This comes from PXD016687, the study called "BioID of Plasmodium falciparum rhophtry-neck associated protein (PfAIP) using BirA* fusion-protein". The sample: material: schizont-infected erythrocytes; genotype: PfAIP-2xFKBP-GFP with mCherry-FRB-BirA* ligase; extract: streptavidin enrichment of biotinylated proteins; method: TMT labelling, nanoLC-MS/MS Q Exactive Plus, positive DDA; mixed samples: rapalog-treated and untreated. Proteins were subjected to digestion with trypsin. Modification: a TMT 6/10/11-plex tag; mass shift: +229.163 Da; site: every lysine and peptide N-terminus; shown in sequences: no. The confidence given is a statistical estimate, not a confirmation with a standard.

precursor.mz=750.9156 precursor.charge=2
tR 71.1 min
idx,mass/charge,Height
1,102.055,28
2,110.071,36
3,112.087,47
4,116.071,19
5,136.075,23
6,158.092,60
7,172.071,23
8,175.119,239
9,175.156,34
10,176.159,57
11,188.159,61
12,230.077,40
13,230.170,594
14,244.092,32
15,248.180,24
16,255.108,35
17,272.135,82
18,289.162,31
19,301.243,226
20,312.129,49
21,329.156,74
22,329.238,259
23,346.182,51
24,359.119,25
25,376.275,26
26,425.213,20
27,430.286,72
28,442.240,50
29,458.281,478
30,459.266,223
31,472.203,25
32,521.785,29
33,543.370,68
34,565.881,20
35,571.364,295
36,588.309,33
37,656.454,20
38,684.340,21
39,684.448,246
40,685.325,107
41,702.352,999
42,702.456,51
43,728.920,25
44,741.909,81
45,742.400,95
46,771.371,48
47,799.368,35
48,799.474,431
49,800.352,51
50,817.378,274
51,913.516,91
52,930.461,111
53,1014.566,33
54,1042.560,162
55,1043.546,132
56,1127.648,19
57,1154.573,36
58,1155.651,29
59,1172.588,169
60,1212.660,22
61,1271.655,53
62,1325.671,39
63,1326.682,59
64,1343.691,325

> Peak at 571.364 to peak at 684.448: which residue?
gap=113.084; residue=leucine or isoleucine (L/I); residue mass=113.084

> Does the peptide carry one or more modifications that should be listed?
Yes, record deamidation on N5.

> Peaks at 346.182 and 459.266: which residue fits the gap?
Taking the difference yields 113.084, in agreement with leucine or isoleucine (L/I), residue mass 113.084.

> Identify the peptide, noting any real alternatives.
{"VEILN(+0.98)NELGNR": "confident, 99%"}

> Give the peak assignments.
175.119 is y1, 289.162 is y2, 346.182 is y3, 459.266 is y4, 588.309 is y5, 702.352 is y6, 817.378 is y7, 930.461 is y8, 1043.546 is y9, 1172.588 is y10, 329.238 is b1, 458.281 is b2, 571.364 is b3, 684.448 is b4, 799.474 is b5, 913.516 is b6, 1042.560 is b7, 1155.651 is b8, 1212.660 is b9, 158.092 is y1-NH3, 272.135 is y2-NH3, 329.156 is y3-NH3, 442.240 is y4-NH3, 684.340 is y6-H2O, 685.325 is y6-NH3, 799.368 is y7-H2O, 800.352 is y7-NH3, 1154.573 is y10-H2O, 301.243 is a1, 430.286 is a2, 543.370 is a3, 656.454 is a4, 1014.566 is a7, 1127.648 is a8, 741.909 is p-H2O++, 742.400 is p-NH3++, 172.071 is internal-GN, 230.077 is internal-N(+0.98)N, 244.092 is internal-NE, 359.119 is internal-N(+0.98)NE, 472.203 is internal-LN(+0.98)NE, 102.055 is imm(E), 112.087 is imm(R-NH3), 230.170 is tag ion